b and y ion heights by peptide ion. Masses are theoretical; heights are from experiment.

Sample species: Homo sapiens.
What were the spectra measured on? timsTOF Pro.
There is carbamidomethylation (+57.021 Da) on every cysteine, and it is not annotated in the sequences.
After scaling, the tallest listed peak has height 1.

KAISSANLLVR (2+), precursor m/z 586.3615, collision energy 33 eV
274.187 -> 0.152 = y2
313.223 -> 0.152 = b3
387.271 -> 0.135 = y3
400.255 -> 0.287 = b4
487.287 -> 0.225 = b5
500.355 -> 0.130 = y4
558.325 -> 0.103 = b6
614.398 -> 0.323 = y5
672.367 -> 0.154 = b7
685.436 -> 0.133 = y6
772.468 -> 0.463 = y7
785.452 -> 0.114 = b8
859.500 -> 1.000 = y8
898.536 -> 0.114 = b9
972.584 -> 0.306 = y9
997.604 -> 0.062 = b10
1043.621 -> 0.518 = y10

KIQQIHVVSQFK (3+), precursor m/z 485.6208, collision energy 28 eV
294.181 -> 1.000 = y2
370.245 -> 0.388 = b3
374.727 -> 0.345 = b6++
422.737 -> 0.095 = y7++
473.795 -> 0.448 = b8++
479.279 -> 0.405 = y8++
498.303 -> 0.724 = b4
509.272 -> 0.448 = y4
517.311 -> 0.466 = b9++
607.338 -> 0.207 = y10++
608.340 -> 0.103 = y5
611.388 -> 0.379 = b5
654.875 -> 0.396 = b11++
663.880 -> 0.586 = y11++
707.409 -> 0.250 = y6
748.446 -> 0.414 = b6
844.468 -> 0.535 = y7
847.515 -> 0.086 = b7
1033.615 -> 0.250 = b9
1085.610 -> 0.207 = y9

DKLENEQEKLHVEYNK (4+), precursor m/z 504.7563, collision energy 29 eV
244.129 -> 0.374 = b2
261.156 -> 0.268 = y2
357.213 -> 0.321 = b3
395.198 -> 0.684 = y6++
424.219 -> 0.505 = y3
451.740 -> 0.363 = y7++
486.256 -> 0.147 = b4
553.262 -> 1.000 = y4
580.309 -> 0.558 = y9++
600.299 -> 0.200 = b5
614.314 -> 0.290 = b10++
644.338 -> 0.247 = y10++
652.330 -> 0.332 = y5
682.844 -> 0.416 = b11++
708.859 -> 0.353 = y11++
729.341 -> 0.253 = b6
732.378 -> 0.337 = b12++
765.881 -> 0.400 = y12++
789.389 -> 0.242 = y6
796.899 -> 0.247 = b13++
830.402 -> 0.263 = y13++
902.473 -> 0.268 = y7
950.992 -> 0.068 = y15++
1227.622 -> 0.237 = b10
1287.669 -> 0.242 = y10

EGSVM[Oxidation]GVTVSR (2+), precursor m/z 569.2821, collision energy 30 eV
262.151 -> 0.138 = y2
274.103 -> 0.190 = b3
361.219 -> 0.094 = y3
373.172 -> 0.114 = b4
462.267 -> 0.914 = y4
520.207 -> 0.062 = b5
561.336 -> 0.378 = y5
577.229 -> 0.215 = b6
618.357 -> 1.000 = y6
676.297 -> 0.059 = b7
765.392 -> 0.435 = y7
864.461 -> 0.104 = y8
951.493 -> 0.143 = y9

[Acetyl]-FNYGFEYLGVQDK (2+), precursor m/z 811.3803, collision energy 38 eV
262.140 -> 0.450 = y2
304.129 -> 1.000 = b2
390.198 -> 0.604 = y3
467.193 -> 0.411 = b3
524.214 -> 0.388 = b4
546.288 -> 0.426 = y5
659.372 -> 0.682 = y6
671.282 -> 0.884 = b5
800.325 -> 0.341 = b6
822.436 -> 0.403 = y7
951.478 -> 0.357 = y8
1098.547 -> 0.349 = y9
1155.568 -> 0.155 = y10
1232.562 -> 0.202 = b10
1318.631 -> 0.078 = y11